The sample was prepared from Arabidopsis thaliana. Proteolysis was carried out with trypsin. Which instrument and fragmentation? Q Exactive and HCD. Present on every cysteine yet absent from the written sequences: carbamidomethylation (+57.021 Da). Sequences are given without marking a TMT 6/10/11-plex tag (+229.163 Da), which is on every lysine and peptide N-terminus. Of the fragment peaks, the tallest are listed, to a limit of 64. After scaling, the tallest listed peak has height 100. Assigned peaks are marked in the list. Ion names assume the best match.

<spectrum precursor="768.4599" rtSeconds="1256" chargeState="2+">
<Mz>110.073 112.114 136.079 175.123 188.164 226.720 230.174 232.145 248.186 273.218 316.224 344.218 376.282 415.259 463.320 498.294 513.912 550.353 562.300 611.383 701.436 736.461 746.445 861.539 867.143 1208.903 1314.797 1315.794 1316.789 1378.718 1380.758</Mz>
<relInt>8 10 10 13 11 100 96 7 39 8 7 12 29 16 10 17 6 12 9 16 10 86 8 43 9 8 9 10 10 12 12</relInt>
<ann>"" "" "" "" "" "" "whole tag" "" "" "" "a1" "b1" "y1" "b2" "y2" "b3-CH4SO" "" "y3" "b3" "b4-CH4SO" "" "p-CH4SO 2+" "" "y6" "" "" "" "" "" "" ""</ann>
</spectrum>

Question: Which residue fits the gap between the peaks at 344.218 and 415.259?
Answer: Observed difference: 71.041. Matching residue: alanine (A). Residue mass: 71.037.

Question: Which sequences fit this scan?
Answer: NAM[Oxidation]LPTISSK
Probability: 99%

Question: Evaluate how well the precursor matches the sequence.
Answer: The error is +16.8 ppm relative to the theoretical m/z of 768.4470.

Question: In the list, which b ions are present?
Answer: b1, b2 and b3.

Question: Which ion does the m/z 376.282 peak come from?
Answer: m/z 376.282 is assigned as y1, that is, the last residue (K), charge 1+.